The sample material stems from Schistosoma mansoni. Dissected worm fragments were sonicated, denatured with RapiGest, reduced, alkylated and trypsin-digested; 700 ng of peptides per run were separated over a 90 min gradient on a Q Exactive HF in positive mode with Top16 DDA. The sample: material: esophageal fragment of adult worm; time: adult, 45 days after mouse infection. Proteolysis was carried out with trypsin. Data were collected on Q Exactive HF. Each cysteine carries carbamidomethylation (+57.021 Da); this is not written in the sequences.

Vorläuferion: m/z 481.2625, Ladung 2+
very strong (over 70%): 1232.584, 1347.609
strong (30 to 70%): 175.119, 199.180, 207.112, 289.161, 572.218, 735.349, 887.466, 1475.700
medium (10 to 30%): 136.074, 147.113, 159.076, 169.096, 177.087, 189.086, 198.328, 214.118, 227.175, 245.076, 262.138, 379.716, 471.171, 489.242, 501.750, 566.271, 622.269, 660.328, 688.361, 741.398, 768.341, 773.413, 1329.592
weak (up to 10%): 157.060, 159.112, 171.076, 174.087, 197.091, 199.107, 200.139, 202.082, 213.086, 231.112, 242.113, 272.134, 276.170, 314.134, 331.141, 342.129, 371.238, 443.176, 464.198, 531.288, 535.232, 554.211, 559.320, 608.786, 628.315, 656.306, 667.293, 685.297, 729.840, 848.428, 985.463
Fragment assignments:
- y7, 735.349
- a2, 199.180
- y6, 622.269
- b2, 227.175
- y1, 147.113
- y2, 262.138
- y8, 848.428
- y5, 535.232
- y4, 464.198
Best match: LLLSASDDK
Chance of being right: 99%
Other candidates: n/a
Error: -2.4 ppm
Intensity explained: 16%
Backbone bonds with an ion: 7 of 8
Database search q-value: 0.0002
Measured neutral mass: 960.510 Da
Likely interfering peptide: VNSFKDTEDELRAENR (4+), giving y1 175.119, b2 214.118, y2 289.161, y4 489.242, y7 887.466, y10 1232.584, y11 1347.609, y12 1475.700